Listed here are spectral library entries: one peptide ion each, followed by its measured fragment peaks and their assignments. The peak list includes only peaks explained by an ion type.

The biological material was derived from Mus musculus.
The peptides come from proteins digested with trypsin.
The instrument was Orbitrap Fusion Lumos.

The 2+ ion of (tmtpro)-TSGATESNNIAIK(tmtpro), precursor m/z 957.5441
451.320, 100 [y(1)]
1166.560, 77 [b(9)]
635.441, 61 [y(3)]
564.403, 50 [y(2)]
1279.646, 38 [b(10)]
305.214, 36 [cleaved tag]
1350.684, 32 [b(11)]
851.444, 31 [b(6)]
621.353, 29 [b(4)]
1261.637, 27 [b(10)-H2O]
406.262, 25 [b(1)]
1052.519, 25 [b(8)]
1463.763, 20 [b(12)]
748.522, 14 [y(4)]
1063.641, 14 [y(7)]
938.475, 14 [b(7)]
722.401, 12 [b(5)]
493.294, 11 [b(2)]
1138.566, 11 [a(9)]
976.615, 10 [y(6)]
593.359, 10 [a(4)]
862.570, 10 [y(5)]
550.315, 9 [b(3)]
1034.506, 8 [b(8)-H2O]
1508.825, 7 [y(12)]
823.451, 6 [a(6)]
1333.647, 6 [b(11)-NH3]
948.531, 6 [precursor-H2O^2]
Confidence: 99%

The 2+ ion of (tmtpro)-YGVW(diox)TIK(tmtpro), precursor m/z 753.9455
451.320, 100 [y(1)]
468.277, 71 [b(1)]
305.214, 50 [cleaved tag]
1039.608, 46 [y(6)]
440.283, 44 [a(1)]
943.484, 44 [b(5)]
842.438, 38 [b(4)]
525.299, 36 [b(2)]
1056.569, 36 [b(6)]
883.520, 34 [y(4)]
624.367, 31 [b(3)]
866.496, 29 [y(4)-NH3]
665.452, 28 [y(3)]
564.404, 28 [y(2)]
1038.553, 16 [b(6)-H2O]
1028.576, 15 [a(6)]
596.372, 14 [a(3)]
915.488, 11 [a(5)]
157.097, 7 [int. GV]
Confidence: 90%

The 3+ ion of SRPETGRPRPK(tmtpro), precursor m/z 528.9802
1341.789, 100 [y(9)]
227.113, 81 [b(2)-NH3]
244.140, 38 [b(2)]
1324.765, 33 [y(9)-NH3]
522.974, 21 [precursor-H2O^3]
548.371, 20 [y(2)]
470.234, 15 [b(4)]
1115.693, 13 [y(7)]
1037.559, 13 [b(9)]
401.266, 10 [y(4)^2]
305.214, 8 [cleaved tag]
451.319, 6 [y(1)]
801.521, 6 [y(4)]
784.406, 6 [b(7)]
392.705, 6 [b(7)^2]
767.376, 5 [b(7)-NH3]
510.771, 4 [b(9)-NH3^2]
Confidence: 99%